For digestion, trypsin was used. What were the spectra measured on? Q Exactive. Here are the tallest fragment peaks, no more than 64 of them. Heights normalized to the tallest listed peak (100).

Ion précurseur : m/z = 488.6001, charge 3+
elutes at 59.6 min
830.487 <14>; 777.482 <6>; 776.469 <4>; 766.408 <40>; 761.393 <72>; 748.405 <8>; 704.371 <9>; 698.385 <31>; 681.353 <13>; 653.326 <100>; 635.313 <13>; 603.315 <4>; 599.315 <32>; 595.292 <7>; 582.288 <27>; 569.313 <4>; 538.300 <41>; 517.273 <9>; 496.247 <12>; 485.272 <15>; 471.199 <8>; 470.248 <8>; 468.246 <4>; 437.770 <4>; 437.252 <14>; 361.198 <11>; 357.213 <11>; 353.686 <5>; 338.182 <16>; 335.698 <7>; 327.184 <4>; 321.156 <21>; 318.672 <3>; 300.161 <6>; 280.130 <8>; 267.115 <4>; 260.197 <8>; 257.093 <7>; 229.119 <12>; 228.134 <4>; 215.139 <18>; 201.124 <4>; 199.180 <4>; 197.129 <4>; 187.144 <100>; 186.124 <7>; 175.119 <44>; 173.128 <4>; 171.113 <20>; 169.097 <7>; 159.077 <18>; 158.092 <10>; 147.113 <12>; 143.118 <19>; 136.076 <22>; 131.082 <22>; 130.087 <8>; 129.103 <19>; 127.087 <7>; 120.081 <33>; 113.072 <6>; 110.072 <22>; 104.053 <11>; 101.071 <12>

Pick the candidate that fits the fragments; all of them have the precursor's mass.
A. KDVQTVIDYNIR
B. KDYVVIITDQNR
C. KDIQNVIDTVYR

C = KDIQNVIDTVYR.

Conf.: firm, 99%
Fragment annotation: 101.071 is imm. Q; 136.076 is imm. Y; 158.092 is y1-NH3; 173.128 is TV-CO internal; 175.119 is y1; 201.124 is TV internal; 229.119 is DI internal; 300.161 is b5²⁺; 321.156 is y2-NH3; 338.182 is y2; 357.213 is b3; 437.252 is y3; 468.246 is b4-NH3; 485.272 is b4; 538.300 is y4; 582.288 is b5-NH3; 599.315 is b5; 635.313 is y5-H2O; 653.326 is y5; 681.353 is b6-NH3; 698.385 is b6; 748.405 is y6-H2O; 766.408 is y6